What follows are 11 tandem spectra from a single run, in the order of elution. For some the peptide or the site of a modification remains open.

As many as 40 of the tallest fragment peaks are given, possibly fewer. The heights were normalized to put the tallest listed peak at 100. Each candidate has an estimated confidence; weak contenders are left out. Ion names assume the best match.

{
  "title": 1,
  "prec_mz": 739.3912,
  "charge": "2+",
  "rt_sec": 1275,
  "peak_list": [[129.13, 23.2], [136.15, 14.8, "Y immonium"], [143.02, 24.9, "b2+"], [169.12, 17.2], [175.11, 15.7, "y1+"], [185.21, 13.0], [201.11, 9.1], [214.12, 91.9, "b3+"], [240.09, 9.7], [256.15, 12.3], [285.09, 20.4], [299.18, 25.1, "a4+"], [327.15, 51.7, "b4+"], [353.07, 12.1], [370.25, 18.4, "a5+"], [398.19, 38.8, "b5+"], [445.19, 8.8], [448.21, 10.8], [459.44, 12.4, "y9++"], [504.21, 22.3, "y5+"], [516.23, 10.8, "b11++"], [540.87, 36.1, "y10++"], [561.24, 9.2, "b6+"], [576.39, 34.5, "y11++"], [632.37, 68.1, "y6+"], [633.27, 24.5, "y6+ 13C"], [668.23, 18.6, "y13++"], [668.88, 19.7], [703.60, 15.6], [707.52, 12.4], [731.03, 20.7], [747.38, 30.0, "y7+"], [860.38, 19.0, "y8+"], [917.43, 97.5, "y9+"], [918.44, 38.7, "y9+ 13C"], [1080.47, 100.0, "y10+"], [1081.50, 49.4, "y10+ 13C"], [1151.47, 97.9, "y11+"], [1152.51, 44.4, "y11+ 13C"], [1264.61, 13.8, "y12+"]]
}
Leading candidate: AAALAYGLDKGTGNR (prob. 0.99)
Mods: none | Theoretical neutral mass: 1476.7685 Da | Mass error: -0.4 ppm | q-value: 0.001

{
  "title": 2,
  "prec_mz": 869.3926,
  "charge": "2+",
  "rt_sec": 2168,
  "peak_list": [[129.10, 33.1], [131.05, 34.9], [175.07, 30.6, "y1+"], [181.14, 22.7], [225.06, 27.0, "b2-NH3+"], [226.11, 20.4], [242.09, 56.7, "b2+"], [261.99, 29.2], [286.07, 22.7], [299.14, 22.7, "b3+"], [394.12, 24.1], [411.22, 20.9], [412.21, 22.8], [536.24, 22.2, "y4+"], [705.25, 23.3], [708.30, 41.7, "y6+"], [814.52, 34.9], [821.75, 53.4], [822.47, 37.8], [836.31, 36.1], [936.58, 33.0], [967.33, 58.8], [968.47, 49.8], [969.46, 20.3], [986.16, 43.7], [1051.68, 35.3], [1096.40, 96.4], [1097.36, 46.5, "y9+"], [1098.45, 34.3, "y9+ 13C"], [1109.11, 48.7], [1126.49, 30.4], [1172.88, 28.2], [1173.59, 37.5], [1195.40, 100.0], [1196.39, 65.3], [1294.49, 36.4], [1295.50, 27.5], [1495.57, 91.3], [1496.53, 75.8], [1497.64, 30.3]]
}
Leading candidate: IQGGSVVEMQ[Deamidated]GDEMTR (prob. 0.30); else IQGGSVVEMQGDEMTR isolated at M+1 (prob. 0.15)
Either deamidation, or the instrument picked a heavier isotope.

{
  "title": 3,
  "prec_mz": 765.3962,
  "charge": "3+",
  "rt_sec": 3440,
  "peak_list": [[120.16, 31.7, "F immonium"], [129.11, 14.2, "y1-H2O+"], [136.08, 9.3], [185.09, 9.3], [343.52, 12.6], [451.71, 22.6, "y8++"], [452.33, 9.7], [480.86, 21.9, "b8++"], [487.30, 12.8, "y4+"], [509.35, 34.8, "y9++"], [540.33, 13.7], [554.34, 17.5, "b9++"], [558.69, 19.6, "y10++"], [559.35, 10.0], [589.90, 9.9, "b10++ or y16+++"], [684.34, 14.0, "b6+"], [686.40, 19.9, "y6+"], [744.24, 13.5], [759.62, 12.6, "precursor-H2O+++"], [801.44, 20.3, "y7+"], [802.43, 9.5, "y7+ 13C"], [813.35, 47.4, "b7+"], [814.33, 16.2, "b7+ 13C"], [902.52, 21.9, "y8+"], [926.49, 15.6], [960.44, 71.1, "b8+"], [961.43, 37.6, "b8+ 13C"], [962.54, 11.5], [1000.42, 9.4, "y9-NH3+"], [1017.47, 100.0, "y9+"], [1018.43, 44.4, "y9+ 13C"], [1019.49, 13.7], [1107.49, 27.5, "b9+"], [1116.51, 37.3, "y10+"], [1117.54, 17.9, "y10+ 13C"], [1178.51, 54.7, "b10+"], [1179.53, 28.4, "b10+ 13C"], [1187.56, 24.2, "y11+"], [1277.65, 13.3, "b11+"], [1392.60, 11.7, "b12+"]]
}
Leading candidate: ERIEGVEFFAVN[Deamidated]TDAQALRK (prob. 0.98)
Mods: deamidation on N12 | Theoretical neutral mass: 2293.1703 Da | Mass error: -1.5 ppm | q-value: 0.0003

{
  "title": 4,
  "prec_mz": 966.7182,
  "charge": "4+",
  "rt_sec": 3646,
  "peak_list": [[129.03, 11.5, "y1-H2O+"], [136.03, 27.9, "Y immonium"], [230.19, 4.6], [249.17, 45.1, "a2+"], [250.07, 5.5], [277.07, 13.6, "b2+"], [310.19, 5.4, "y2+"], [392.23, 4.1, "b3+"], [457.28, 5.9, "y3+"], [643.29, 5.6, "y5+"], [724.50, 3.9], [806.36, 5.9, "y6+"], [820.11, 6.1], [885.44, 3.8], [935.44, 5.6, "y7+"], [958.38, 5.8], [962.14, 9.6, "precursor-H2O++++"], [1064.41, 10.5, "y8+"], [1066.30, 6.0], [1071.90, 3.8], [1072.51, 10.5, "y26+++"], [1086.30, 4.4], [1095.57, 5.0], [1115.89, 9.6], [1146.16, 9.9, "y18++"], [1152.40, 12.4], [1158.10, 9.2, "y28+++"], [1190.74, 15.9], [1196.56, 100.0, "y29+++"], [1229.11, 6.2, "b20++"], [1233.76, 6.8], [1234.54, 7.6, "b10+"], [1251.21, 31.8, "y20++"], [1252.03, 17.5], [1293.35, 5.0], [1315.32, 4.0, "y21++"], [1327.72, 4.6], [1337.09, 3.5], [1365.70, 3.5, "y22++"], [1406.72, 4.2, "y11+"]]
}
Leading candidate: YIDQEELNKTKPIWTRNPDDITQEEYGEFYK isolated at M+1 (prob. 0.90)
Mods: none | Theoretical neutral mass: 3861.8374 Da

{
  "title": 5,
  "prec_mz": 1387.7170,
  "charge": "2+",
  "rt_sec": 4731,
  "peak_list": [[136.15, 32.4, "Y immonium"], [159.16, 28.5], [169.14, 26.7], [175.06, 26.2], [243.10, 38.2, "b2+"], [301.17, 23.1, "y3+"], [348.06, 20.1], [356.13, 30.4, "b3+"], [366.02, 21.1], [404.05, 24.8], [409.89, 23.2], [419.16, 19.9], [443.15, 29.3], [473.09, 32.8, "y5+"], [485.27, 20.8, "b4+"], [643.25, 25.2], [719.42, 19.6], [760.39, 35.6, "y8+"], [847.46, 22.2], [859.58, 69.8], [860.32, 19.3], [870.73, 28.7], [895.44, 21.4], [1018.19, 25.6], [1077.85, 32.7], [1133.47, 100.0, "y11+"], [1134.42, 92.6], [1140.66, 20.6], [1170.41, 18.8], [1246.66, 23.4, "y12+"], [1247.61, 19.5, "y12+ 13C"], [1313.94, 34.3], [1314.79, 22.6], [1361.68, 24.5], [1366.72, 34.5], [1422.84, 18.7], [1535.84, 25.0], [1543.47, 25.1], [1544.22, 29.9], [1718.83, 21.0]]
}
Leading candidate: AK[Carbamyl]IELSSAQQTDVNLPYITADATGPK (prob. 0.40)

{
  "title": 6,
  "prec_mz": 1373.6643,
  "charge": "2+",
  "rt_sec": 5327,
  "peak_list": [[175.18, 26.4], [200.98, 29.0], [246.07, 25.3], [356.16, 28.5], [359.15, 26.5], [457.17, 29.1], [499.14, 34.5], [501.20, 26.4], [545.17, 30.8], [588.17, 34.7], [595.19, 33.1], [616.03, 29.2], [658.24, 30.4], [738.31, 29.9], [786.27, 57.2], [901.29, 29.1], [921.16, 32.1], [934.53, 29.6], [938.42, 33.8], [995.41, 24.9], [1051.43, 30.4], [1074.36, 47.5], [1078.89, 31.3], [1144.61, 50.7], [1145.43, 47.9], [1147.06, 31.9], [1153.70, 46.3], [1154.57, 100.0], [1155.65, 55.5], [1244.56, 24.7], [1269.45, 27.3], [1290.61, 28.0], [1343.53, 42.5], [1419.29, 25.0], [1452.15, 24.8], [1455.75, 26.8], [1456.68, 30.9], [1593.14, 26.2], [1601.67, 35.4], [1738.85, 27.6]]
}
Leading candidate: no peptide assigned

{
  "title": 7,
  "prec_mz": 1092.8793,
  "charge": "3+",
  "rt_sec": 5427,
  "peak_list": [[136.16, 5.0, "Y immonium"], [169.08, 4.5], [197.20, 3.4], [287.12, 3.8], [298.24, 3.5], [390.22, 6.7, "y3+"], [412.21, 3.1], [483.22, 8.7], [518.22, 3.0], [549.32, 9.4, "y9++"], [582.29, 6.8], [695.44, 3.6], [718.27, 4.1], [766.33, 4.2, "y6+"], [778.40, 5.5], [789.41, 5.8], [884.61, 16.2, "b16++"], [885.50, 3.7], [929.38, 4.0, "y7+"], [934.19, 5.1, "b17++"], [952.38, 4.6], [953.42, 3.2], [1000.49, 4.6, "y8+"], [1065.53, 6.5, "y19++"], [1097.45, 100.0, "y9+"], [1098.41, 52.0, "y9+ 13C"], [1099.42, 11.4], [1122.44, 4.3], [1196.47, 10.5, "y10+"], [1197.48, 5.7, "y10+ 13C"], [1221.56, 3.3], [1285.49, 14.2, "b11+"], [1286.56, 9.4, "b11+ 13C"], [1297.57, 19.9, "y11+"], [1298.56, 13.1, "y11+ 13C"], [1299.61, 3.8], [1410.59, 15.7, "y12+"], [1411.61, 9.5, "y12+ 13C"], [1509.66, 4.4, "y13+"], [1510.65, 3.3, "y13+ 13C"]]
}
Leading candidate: MK[Acetyl]EIAEAYLGHPVTNAVITVPAYFNDSQR (prob. 0.30)

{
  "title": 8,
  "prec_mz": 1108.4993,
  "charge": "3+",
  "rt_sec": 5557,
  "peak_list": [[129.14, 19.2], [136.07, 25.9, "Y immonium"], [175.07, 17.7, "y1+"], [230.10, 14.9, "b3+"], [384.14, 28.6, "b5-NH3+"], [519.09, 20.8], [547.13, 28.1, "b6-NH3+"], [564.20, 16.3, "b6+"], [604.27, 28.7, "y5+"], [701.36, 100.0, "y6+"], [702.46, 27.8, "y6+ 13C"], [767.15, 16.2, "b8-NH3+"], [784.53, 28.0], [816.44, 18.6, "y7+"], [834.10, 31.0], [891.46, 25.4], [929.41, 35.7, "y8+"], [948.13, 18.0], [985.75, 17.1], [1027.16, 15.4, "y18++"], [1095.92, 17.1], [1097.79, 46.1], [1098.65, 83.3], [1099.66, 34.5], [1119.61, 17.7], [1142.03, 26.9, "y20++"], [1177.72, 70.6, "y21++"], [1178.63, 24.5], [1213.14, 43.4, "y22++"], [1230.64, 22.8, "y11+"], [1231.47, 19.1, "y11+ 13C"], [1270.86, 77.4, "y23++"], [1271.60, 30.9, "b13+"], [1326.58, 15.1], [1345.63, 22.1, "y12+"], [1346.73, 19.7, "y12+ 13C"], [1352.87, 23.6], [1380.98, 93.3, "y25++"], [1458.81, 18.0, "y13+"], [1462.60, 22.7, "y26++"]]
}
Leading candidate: GGDGNYGYN[Deamidated]AATEEYGNMIDMGILDPTKVTR (prob. 0.85)
Mods: deamidation on N9 | Theoretical neutral mass: 3322.4758 Da | Mass error: +0.1 ppm | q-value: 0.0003

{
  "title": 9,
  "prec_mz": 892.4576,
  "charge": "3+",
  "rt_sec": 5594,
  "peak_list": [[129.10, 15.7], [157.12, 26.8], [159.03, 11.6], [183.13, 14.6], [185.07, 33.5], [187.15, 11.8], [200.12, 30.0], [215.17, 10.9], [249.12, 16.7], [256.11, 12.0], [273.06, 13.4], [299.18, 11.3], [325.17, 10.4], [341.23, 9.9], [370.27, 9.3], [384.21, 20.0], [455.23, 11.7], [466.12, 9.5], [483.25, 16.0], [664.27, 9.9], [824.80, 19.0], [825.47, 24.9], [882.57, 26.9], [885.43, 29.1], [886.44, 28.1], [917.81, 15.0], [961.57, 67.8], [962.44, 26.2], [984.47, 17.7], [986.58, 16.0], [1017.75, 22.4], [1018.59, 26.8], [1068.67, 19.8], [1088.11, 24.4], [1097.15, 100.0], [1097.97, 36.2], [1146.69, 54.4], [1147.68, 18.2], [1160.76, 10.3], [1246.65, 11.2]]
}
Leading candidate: unidentified

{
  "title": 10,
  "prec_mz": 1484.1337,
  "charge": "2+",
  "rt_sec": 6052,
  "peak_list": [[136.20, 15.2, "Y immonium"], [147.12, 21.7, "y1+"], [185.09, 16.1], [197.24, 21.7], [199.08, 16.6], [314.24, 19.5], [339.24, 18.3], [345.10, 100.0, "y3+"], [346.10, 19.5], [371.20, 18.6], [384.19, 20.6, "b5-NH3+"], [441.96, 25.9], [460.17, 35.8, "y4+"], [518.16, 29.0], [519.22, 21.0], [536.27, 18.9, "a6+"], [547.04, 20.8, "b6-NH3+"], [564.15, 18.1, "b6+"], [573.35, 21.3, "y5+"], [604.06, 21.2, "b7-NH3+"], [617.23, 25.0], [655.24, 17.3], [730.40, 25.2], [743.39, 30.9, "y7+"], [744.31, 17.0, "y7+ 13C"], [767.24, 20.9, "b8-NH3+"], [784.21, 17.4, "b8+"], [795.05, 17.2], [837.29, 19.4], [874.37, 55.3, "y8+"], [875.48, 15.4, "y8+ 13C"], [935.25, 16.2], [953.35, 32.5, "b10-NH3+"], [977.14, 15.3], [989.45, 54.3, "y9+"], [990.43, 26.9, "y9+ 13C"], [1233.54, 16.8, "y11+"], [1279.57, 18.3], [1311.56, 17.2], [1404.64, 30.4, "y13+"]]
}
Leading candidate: GGDGNYGYN[Deamidated]AATEEYGNMIDMGILDPTK (prob. 0.60); else GGDGNYGYNAATEEYGN[Deamidated]MIDMGILDPTK (prob. 0.05); else GGDGN[Deamidated]YGYNAATEEYGNMIDMGILDPTK (prob. 0.05)
Same sequence; the site is what is uncertain.

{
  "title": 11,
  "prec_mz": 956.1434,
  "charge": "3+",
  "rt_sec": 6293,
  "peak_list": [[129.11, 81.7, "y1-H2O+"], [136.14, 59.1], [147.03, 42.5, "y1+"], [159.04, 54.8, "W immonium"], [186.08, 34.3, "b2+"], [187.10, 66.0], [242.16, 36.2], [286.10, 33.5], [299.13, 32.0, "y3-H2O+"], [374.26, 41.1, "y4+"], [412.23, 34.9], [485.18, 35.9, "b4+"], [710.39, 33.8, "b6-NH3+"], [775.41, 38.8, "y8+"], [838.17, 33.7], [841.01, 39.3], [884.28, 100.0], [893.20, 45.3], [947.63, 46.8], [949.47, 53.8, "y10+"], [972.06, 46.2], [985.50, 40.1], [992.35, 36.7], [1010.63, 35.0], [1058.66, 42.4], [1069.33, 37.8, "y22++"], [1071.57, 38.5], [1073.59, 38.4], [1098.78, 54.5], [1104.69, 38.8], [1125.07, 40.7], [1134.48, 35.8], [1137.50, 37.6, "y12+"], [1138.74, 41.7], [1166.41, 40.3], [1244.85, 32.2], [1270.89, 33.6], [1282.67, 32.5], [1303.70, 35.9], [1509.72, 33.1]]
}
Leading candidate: ANWLNQLQSLLGQSSSSTSSSADQGLGK isolated at M+2 (prob. 0.80)

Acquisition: Protein cleavage by trypsin. Peptides were fragmented with HCD and the spectra were recorded on Orbitrap Fusion. The fragment scans are low resolution (about ±0.5 m/z).